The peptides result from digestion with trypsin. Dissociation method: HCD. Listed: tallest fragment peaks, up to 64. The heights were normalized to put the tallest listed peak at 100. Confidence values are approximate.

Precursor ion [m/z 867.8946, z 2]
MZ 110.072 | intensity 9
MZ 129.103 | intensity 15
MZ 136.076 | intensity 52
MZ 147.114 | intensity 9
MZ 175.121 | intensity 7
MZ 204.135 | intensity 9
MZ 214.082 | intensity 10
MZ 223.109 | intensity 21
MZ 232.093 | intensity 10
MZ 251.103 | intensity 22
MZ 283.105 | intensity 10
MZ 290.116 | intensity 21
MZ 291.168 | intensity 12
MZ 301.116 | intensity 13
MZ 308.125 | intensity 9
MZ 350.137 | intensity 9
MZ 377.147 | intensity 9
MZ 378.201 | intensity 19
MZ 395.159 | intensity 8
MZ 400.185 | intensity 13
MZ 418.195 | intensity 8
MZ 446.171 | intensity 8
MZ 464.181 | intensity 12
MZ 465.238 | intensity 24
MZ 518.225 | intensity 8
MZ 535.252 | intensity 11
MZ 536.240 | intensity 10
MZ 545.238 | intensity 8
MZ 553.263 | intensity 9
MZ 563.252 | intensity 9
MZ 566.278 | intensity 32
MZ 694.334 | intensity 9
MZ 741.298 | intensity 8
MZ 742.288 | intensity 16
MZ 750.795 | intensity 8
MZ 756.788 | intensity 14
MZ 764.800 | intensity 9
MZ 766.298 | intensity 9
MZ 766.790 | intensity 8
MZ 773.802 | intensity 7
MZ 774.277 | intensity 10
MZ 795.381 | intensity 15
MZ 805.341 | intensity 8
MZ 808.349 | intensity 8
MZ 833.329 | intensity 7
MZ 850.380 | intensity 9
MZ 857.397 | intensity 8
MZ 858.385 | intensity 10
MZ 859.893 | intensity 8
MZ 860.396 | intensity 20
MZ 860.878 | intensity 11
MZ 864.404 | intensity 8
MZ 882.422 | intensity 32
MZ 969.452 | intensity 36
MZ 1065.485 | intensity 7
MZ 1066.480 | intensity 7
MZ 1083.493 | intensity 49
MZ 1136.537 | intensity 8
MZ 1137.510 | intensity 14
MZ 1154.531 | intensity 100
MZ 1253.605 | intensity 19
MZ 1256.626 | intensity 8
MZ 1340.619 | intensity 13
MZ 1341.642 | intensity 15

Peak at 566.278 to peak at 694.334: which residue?
They sit 128.056 apart, and that matches glutamine (Q) (residue mass 128.059).

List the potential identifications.
YSGSSVANSSTQTSSSGK
Confidence in the match: 99%

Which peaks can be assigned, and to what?
mz,ion
129.103,y1-H2O
136.076,Imm-Y
147.114,y1
204.135,y2
214.082,int. SGS-H2O
223.109,a2
232.093,int. SGS
251.103,b2
290.116,b3-H2O
291.168,y3
308.125,b3
377.147,b4-H2O
378.201,y4
395.159,b4
418.195,int. STQT
464.181,b5-H2O
465.238,y5
563.252,b6-H2O
566.278,y6
694.334,y7
795.381,y8
864.404,y9-H2O
882.422,y9
969.452,y10
1065.485,y11-H2O
1066.480,y11-NH3
1083.493,y11
1136.537,y12-H2O
1137.510,y12-NH3
1154.531,y12
1253.605,y13
1340.619,y14

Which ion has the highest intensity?
The ion y12 accounts for m/z 1154.531: the last 12 residues (ANSSTQTSSSGK), charge 1+.

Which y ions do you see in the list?
y1, y2, y3, y4, y5, y6, y7, y8, y9, y10, y11, y12, y13 and y14.

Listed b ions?
b2, b3 and b4.